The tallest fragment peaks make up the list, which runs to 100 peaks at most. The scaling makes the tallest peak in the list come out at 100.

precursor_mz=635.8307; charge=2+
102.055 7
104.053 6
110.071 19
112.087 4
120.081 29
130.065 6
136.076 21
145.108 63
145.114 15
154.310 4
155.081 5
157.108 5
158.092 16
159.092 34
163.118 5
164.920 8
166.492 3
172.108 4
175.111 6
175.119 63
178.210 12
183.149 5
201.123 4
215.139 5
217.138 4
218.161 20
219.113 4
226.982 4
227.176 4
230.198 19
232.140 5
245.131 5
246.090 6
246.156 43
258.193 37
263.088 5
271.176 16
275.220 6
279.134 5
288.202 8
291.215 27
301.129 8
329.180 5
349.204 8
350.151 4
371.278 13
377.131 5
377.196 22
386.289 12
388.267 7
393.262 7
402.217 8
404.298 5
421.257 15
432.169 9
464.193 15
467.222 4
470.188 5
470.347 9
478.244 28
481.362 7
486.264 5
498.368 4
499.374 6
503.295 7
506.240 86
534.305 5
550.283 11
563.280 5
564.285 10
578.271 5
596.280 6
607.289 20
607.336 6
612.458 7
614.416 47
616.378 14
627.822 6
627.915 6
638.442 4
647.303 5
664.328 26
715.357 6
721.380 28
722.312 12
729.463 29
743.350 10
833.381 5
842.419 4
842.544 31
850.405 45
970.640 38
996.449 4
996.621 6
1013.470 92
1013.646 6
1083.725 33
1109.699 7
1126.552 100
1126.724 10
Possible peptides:
- [+144.1021]-LYWNMMLR (near certain)
Modifications: an iTRAQ 4-plex tag on the N-terminus; Chemical formula: C56[13C]3H91N14[15N]O12S2; Calculated monoisotopic mass: 1269.6484 Da; Matched intensity: 38%; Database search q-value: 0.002; From protein: Sulfide:quinone oxidoreductase, mitochondrial (Sqor, Q9R112); Neutral mass: 1269.647 Da; Peptide ends: one end was not made by the enzyme; Order taken from the database: none
Fragment matches: 104.05 -> Imm-M, 112.09 -> Imm-R-NH3, 136.08 -> Imm-Y, 145.11 -> tag ion, 157.11 -> y1-H2O, 158.09 -> y1-NH3, 159.09 -> Imm-W, 175.12 -> y1, 230.20 -> a1, 258.19 -> b1, 271.18 -> y2-NH3, 288.20 -> y2, 377.13 -> internal NMM, 393.26 -> a2, 402.22 -> y3-NH3, 421.26 -> b2, 432.17 -> internal WNM, 464.19 -> internal YWN, 550.28 -> y4, 607.34 -> b3, 647.30 -> y5-NH3, 664.33 -> y5, 721.38 -> b4, 833.38 -> y6-NH3, 850.41 -> y6, 996.45 -> y7-NH3, 1013.47 -> y7

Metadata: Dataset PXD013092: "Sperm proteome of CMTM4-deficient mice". The origin of the sample is Mus musculus. Experimental condition: material: sperm; itraq mix: Cmtm4 knockout and wild type. Digest: trypsin. The measurements were made on Q Exactive.